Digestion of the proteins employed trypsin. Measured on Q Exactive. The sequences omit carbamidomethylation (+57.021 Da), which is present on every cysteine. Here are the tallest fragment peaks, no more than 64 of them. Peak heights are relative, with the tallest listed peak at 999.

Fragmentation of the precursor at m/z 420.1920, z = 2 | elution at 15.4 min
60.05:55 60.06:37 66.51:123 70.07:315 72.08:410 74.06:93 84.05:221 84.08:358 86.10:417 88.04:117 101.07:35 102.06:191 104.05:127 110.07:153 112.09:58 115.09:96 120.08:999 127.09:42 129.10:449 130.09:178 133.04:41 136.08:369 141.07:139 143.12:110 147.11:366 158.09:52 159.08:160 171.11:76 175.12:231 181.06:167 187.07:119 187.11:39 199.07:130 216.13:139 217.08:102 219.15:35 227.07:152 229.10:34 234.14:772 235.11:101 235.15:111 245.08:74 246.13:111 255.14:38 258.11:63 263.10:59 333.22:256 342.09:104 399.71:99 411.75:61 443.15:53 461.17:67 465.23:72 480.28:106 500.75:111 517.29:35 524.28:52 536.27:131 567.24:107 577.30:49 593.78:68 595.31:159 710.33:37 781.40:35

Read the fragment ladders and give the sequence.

Precursor record: m/z 420.1920 | charge 2+ | neutral mass 838.369 Da.

The y series is read from the C-terminus and starts from water plus a proton (19.018):
y1 147.11: +128.09 = K
y2 234.14: +87.03 = S
y3 333.22: +99.08 = V
y4 480.28: +147.06 = F
y5 595.31: +115.03 = D
y6 710.33: +115.02 = D
Difference between MH+ and the last y ion: 129.05 = E

Sequence matched: EDDFVSK (theoretical mass 838.371 Da).

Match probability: 0.99
Marked peaks:
ion	m/z
imm(S)	60.05
imm(V)	72.08
imm(E-H2O)	84.05
imm(K-NH3)	84.08
imm(D)	88.04
a1	102.06
imm(F)	120.08
y1-H2O	129.10
y1-NH3	130.09
y1	147.11
VS internal	187.11
y2-H2O	216.13
a2	217.08
b2-H2O	227.07
y2	234.14
DF-CO internal	235.11
b2	245.08
DF internal	263.10
y3	333.22
b3-H2O	342.09
y4	480.28
y5-H2O	577.30
y5	595.31
y6	710.33